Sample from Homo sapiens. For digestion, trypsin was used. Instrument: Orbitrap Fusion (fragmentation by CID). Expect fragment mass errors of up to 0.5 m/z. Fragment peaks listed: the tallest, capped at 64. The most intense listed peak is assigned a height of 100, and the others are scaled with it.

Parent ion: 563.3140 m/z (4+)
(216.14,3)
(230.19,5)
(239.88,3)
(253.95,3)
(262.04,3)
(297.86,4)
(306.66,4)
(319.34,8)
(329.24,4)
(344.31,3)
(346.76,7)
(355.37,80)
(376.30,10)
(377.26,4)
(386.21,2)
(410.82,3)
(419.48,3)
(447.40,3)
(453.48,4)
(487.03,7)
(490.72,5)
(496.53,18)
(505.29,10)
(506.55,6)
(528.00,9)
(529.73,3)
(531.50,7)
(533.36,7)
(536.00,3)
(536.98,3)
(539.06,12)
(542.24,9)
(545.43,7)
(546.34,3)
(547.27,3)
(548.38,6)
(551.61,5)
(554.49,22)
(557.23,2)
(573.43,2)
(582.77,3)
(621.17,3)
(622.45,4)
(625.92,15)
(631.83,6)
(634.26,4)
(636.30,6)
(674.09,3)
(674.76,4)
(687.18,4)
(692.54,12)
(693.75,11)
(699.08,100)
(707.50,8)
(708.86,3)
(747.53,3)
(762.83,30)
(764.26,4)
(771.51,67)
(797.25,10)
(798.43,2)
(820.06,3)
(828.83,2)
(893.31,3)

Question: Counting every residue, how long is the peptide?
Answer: 12 residues long.

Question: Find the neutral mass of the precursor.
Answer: 2249.227 Da, obtained as 4 × (m/z − 1.00728).

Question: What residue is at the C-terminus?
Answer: Lysine, written K.

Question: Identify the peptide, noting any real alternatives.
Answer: [TMT6plex]-RHADQYK[TMT6plex]EQMEK[TMT6plex]
How sure: confident

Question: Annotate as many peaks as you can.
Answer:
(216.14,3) none
(230.19,5) none
(239.88,3) none
(253.95,3) none
(262.04,3) none
(297.86,4) none
(306.66,4) none
(319.34,8) none
(329.24,4) none
(344.31,3) none
(346.76,7) none
(355.37,80) b4^2
(376.30,10) y1
(377.26,4) none
(386.21,2) b1
(410.82,3) none
(419.48,3) none
(447.40,3) none
(453.48,4) none
(487.03,7) none
(490.72,5) none
(496.53,18) b8^3
(505.29,10) y2
(506.55,6) none
(528.00,9) none
(529.73,3) none
(531.50,7) none
(533.36,7) none
(536.00,3) none
(536.98,3) none
(539.06,12) b9^3
(542.24,9) none
(545.43,7) none
(546.34,3) none
(547.27,3) none
(548.38,6) none
(551.61,5) none
(554.49,22) none
(557.23,2) none
(573.43,2) none
(582.77,3) none
(621.17,3) none
(622.45,4) none
(625.92,15) y6^2 or b11^3
(631.83,6) none
(634.26,4) none
(636.30,6) y3
(674.09,3) none
(674.76,4) none
(687.18,4) none
(692.54,12) none
(693.75,11) none
(699.08,100) none
(707.50,8) y7^2
(708.86,3) none
(747.53,3) none
(762.83,30) none
(764.26,4) y4
(771.51,67) y8^2
(797.25,10) none
(798.43,2) none
(820.06,3) none
(828.83,2) none
(893.31,3) y5